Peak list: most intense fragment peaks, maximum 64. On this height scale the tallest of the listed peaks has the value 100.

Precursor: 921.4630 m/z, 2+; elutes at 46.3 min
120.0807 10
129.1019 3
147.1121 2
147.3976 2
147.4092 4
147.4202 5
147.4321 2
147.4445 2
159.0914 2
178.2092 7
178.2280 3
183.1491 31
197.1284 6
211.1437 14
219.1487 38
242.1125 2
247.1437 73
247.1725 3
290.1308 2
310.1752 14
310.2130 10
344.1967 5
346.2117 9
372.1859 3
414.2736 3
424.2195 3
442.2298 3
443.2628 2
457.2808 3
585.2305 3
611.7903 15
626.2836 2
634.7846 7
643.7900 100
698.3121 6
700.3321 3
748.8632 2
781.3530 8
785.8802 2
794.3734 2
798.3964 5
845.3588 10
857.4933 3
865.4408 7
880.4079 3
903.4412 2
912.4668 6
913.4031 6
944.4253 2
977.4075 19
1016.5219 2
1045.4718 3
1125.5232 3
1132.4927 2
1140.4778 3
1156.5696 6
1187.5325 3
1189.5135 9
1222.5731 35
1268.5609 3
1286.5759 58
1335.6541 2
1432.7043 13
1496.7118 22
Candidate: VFVPLPGSTVM(+15.99)LC(+57.02)DYK (0.99)
Modifications: oxidation on M11 and carbamidomethylation on C13 | Chemical formula: C84H132N18O24S2 | Error: +0.6 ppm | Share of listed intensity explained: 84% | Backbone bonds with an ion: 13 of 15 | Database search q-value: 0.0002
Annotated peaks:
m/z 120.0807: imm. F
m/z 129.1019: y1-H2O
m/z 147.1121: y1
m/z 183.1491: internal PL-CO
m/z 197.1284: internal VP
m/z 211.1437: internal PL
m/z 219.1487: a2
m/z 242.1125: internal PGS
m/z 247.1437: b2
m/z 310.1752: y2
m/z 310.2130: internal VPL
m/z 344.1967: internal FVP
m/z 346.2117: b3
m/z 442.2298: internal PGSTV
m/z 443.2628: b4
m/z 457.2808: internal FVPL
m/z 585.2305: y4
m/z 611.7903: y11-CH4SO++
m/z 634.7846: y11-H2O++
m/z 643.7900: y11++
m/z 698.3121: y5
m/z 700.3321: y12++
m/z 748.8632: y13++
m/z 781.3530: y6-CH4SO
m/z 798.3964: y14++
m/z 845.3588: y6
m/z 912.4668: parent-H2O++
m/z 944.4253: y7
m/z 1045.4718: y8
m/z 1125.5232: y10-CH4SO
m/z 1132.4927: y9
m/z 1189.5135: y10
m/z 1222.5731: y11-CH4SO
m/z 1268.5609: y11-H2O
m/z 1286.5759: y11
m/z 1335.6541: y12-CH4SO
m/z 1432.7043: y13-CH4SO
m/z 1496.7118: y13

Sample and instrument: Acquired on Orbitrap Fusion ETD with HCD. Material: synthetic peptides.